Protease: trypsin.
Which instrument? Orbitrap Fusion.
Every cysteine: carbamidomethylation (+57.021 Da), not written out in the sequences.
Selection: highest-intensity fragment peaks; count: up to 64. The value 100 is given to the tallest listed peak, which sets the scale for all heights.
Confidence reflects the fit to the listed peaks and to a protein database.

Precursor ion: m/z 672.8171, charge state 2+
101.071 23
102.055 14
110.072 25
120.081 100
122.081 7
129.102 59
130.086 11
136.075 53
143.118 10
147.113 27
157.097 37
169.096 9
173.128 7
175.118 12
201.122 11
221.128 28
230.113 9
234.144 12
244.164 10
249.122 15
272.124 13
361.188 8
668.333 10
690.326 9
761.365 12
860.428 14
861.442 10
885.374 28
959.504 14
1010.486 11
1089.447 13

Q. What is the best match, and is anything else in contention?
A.
1) GVVGFGCESAFSK (99%)

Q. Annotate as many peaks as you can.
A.
ion	m/z
Imm-E	102.055
Imm-F	120.081
a2	129.102
y1-NH3	130.086
y1	147.113
b2	157.097
y2	234.144
int. VGFG	361.188
y6	668.333
y8	885.374
y10	1089.447

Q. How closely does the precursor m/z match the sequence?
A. Using the theoretical m/z of 672.8163, one obtains an error of +1.2 ppm.

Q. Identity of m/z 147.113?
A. Identity of m/z 147.113: y1 - the last residue (K), charge 1+.